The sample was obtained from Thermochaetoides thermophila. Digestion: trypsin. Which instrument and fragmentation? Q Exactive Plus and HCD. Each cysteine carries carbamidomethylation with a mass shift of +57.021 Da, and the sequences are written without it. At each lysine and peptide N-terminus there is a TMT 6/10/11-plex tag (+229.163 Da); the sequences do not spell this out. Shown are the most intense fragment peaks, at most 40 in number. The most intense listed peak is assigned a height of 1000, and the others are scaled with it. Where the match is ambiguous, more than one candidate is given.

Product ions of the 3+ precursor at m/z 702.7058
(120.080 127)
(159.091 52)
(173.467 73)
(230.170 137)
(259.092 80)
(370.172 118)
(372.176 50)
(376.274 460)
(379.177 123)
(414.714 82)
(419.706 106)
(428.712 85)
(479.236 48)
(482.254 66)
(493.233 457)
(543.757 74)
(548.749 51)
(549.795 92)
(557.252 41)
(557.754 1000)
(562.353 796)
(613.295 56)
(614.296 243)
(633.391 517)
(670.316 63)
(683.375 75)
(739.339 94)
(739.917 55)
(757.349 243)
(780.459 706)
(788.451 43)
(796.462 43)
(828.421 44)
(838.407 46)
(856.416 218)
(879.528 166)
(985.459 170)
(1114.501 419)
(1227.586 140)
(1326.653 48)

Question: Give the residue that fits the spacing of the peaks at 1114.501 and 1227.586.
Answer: The separation is 113.085, consistent with leucine or isoleucine (L/I) at residue mass 113.084.

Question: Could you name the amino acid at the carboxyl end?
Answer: Lysine, written K.

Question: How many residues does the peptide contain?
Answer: The peptide has 14 residues.

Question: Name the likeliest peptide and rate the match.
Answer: HDMGSVEELVFAWK - very high, 99%

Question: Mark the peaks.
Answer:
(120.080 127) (immonium F)
(159.091 52) (immonium W)
(173.467 73) (n/a)
(230.170 137) (whole tag)
(259.092 80) (internal-EE)
(370.172 118) (b5-18^2)
(372.176 50) (internal-EEL)
(376.274 460) (y1)
(379.177 123) (b5^2)
(414.714 82) (n/a)
(419.706 106) (b6-18^2)
(428.712 85) (b6^2)
(479.236 48) (n/a)
(482.254 66) (b2)
(493.233 457) (b7^2)
(543.757 74) (n/a)
(548.749 51) (b8-18^2)
(549.795 92) (n/a)
(557.252 41) (n/a)
(557.754 1000) (b8^2)
(562.353 796) (y2)
(613.295 56) (b3)
(614.296 243) (b9^2)
(633.391 517) (y3)
(670.316 63) (b4)
(683.375 75) (n/a)
(739.339 94) (b5-18)
(739.917 55) (n/a)
(757.349 243) (b5)
(780.459 706) (y4)
(788.451 43) (n/a)
(796.462 43) (n/a)
(828.421 44) (a6)
(838.407 46) (b6-18)
(856.416 218) (b6)
(879.528 166) (y5)
(985.459 170) (b7)
(1114.501 419) (b8)
(1227.586 140) (b9)
(1326.653 48) (b10)

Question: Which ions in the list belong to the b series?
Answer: b2, b3, b4, b5, b6, b7, b8, b9 and b10.

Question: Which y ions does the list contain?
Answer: y1, y2, y3, y4 and y5.

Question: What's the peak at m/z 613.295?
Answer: Peak at m/z 613.295, assigned b3: the first 3 residues (HDM), charge 1+.